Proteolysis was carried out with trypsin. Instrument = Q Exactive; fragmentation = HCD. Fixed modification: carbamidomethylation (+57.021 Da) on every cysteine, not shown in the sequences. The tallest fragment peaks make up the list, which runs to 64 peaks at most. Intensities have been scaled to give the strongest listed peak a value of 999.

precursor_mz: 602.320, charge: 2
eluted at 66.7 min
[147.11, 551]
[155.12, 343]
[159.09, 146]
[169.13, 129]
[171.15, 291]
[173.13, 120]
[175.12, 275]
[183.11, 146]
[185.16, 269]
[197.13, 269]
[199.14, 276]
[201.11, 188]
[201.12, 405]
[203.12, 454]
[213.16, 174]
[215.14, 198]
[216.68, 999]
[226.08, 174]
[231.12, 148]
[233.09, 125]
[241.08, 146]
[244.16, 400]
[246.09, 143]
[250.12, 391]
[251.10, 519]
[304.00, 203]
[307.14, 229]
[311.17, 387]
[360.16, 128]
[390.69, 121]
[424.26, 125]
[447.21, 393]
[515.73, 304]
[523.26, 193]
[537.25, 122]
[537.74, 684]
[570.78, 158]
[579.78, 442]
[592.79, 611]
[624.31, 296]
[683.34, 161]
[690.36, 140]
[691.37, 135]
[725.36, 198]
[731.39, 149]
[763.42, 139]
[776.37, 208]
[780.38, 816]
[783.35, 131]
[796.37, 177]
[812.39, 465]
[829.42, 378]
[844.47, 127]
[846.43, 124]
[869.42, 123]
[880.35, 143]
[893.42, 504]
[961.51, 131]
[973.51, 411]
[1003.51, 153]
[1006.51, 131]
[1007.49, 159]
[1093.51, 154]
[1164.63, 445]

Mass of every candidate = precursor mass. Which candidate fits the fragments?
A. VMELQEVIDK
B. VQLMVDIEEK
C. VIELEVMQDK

Candidate A: VMELQEVIDK. A count of matched b and y ions gives 7 for A, 1 for B and 2 for C.

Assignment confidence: confident, 98%
Annotation: y1 = 147.11, y6 = 731.39, y7 = 844.47, y8 = 973.51, b2 = 231.12, b3 = 360.16, b7 = 829.42, b7-NH3 = 812.39, a2 = 203.12